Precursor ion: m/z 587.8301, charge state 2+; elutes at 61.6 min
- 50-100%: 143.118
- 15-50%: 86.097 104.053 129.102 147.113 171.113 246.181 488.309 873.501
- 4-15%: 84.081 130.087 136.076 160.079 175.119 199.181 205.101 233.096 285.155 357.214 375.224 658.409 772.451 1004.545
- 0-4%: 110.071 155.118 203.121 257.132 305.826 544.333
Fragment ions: 147.113 y1 +K, 246.181 y2 +V, 375.224 y3 +E, 488.309 y4 +L, 658.409 y6 +GL, 772.451 y7 +N, 873.501 y8 +T, 1004.545 y9 +M, 171.113 b2 +AV, 129.102 y1-H2O, 130.087 y1-NH3, 357.214 y3-H2O, 143.118 a2, 205.101 MT-CO internal, 233.096 MT internal, 285.155 NGL internal, 84.081 immonium K-NH3, 86.097 immonium L/I, 104.053 immonium M
Ranking:
1. AVMTNGLLEVK (prob. 0.99)
Mods: none
Precursor error: +2.5 ppm
Intensity explained: 87%
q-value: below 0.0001

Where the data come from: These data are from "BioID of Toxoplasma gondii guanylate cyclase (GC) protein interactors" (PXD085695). The origin of the sample is Toxoplasma gondii RH. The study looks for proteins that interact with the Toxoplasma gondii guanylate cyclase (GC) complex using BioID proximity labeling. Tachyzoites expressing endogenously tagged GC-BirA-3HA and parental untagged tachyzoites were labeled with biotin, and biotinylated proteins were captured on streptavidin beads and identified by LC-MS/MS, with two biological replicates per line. Experimental condition: strain: RH; material: tachyzoites (purified from human foreskin fibroblasts); treatment: biotin 160 µM; time: 18 h; medium: D10 medium on human foreskin fibroblasts; extract: streptavidin pull-down of biotinylated proteins, on-bead trypsin digest. The digestion used trypsin. Instrument | Q Exactive.